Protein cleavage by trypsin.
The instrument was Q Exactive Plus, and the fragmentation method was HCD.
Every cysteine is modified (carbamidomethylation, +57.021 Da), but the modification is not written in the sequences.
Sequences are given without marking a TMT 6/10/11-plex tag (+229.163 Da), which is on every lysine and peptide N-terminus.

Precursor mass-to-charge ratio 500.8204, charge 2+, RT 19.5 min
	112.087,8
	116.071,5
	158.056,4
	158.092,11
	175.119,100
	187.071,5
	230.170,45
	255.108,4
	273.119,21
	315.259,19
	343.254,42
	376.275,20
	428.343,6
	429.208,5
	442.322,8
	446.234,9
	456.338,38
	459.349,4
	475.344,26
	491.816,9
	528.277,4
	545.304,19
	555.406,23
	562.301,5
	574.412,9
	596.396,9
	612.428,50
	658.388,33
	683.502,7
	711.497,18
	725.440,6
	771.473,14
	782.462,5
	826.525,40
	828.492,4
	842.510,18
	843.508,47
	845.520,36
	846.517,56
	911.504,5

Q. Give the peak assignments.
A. 175.119 = y1 +R, 446.234 = y4 +GVD, 545.304 = y5 +V, 658.388 = y6 +I, 343.254 = b1 +L, 456.338 = b2 +I, 555.406 = b3 +V, 612.428 = b4 +G, 711.497 = b5 +V, 826.525 = b6 +D, 158.092 = y1-17, 273.119 = y2-17, 429.208 = y4-17, 528.277 = y5-17, 315.259 = a1, 428.343 = a2, 683.502 = a5, 491.816 = precursor-18(2+), 112.087 = immonium R-17, 230.170 = cleaved tag

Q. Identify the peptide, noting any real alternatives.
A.
1. LIVGVDR | 99%

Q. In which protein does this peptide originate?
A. Trehalose-6-phosphate synthase (CTHT_0019220, G0S308, Chaetomium thermophilum), residues 282 to 288.

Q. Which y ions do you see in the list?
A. y1, y4, y5 and y6.

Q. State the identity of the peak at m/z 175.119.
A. It is y1 at m/z 175.119: the last residue (R), charge 1+.